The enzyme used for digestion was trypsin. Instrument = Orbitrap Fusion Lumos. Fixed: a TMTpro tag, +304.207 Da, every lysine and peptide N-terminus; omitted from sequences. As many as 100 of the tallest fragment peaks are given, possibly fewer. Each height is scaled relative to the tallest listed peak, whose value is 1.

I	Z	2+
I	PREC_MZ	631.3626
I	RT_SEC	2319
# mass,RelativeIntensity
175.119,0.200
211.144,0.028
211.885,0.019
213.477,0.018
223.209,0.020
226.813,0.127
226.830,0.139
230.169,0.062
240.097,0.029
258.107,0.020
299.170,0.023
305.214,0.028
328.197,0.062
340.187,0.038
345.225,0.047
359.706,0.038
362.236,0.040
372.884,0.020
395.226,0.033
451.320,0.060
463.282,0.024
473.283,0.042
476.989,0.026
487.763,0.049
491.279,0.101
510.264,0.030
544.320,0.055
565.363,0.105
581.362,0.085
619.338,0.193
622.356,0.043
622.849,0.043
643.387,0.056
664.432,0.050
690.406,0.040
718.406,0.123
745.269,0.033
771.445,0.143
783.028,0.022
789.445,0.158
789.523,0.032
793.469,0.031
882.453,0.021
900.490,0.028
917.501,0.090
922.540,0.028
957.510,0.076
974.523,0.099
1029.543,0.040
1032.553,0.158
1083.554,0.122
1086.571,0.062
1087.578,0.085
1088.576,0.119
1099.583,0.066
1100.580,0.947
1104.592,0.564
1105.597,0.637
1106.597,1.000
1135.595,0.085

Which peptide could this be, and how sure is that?
GEQVAQGIR (near certain, 99%)

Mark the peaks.
175.119 y1+ | 619.338 b3+ | 789.445 b5+ | 771.445 y7+ | 718.406 b4+ | 491.279 b2+ | 974.523 b7+ | 917.501 b6+ | 328.197 y3-NH3+ | 643.387 y6+ | 544.320 y5+ | 345.225 y3+ | 622.356 p-H2O++ | 622.849 p-NH3++ | 473.283 y4+ | 362.236 b1+ | 690.406 a4+ | 305.214 tag ion | 900.490 y8+ | 463.282 a2+ | 299.170 internal QVA